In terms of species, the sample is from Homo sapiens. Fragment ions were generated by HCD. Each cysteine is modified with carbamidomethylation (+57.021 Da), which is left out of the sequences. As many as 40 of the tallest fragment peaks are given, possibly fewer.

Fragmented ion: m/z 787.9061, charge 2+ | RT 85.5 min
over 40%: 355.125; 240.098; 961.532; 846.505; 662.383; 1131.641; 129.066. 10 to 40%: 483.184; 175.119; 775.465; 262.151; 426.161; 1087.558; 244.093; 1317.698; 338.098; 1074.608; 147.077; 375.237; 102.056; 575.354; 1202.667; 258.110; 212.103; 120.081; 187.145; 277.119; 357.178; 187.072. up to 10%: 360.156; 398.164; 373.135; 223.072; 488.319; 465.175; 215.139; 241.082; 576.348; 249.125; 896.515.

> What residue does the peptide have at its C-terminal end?
The residue is arginine (R).

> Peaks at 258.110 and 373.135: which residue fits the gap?
Spacing 115.025 -> aspartate (D), residue mass 115.027.

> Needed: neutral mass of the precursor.
1573.798 Da [(m/z − 1.00728) × 2].

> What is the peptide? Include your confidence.
EQDAGLDALSSIISR
Confidence: near certain, 99%

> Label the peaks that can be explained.
175.12 is y1, 262.15 is y2, 375.24 is y3, 488.32 is y4, 575.35 is y5, 662.38 is y6, 775.47 is y7, 846.51 is y8, 961.53 is y9, 1074.61 is y10, 1131.64 is y11, 1202.67 is y12, 1317.70 is y13, 258.11 is b2, 373.14 is b3, 240.10 is b2-H2O, 241.08 is b2-NH3, 355.13 is b3-H2O, 426.16 is b4-H2O, 483.18 is b5-H2O, 102.06 is a1, 129.07 is internal AG, 187.07 is internal DA, 244.09 is internal QD, 357.18 is internal DAGL

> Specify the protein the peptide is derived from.
Syntaxin-8 (STX8, Q9UNK0), residues 150 to 164.